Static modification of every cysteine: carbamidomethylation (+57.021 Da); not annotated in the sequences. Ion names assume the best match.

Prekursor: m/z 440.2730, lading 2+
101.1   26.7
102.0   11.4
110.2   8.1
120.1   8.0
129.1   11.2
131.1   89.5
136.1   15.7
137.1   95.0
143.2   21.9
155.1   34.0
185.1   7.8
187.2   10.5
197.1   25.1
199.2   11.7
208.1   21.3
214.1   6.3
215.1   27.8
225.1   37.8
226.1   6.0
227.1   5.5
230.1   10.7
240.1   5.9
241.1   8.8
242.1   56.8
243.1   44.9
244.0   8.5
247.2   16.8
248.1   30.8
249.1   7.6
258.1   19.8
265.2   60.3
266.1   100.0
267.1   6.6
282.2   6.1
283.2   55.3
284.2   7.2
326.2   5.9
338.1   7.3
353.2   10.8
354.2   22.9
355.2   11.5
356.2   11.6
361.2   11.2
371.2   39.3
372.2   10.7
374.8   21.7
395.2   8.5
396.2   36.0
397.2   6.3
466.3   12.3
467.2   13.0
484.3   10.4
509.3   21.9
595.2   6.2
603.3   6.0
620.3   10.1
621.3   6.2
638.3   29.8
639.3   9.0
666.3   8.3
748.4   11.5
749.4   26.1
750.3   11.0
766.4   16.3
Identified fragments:
155.1  y1
283.2  y2
396.2  y3
509.3  y4
638.3  y5
766.4  y6
242.1  b2
371.2  b3
484.3  b4
137.1  y1-H2O
265.2  y2-H2O
266.1  y2-NH3
620.3  y5-H2O
748.4  y6-H2O
749.4  y6-NH3
225.1  b2-NH3
353.2  b3-H2O
354.2  b3-NH3
466.3  b4-H2O
467.2  b4-NH3
214.1  a2
372.2  b3+i
397.2  y3+i
639.3  y5+i
750.3  y6-NH3+i
Proposed peptide: LQELIQK(+8) 99%
Modified residues: a heavy SILAC label on K7
Monoisotopic mass: 878.5317 Da
Explained intensity: 56%
Observed mass: 878.531 Da

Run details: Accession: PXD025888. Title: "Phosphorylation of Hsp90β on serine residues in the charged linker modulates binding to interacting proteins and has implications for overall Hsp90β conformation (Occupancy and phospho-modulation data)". The specimen is from Homo sapiens. The instrument was Orbitrap Fusion. MS2 resolution: low (0.5 m/z tolerance).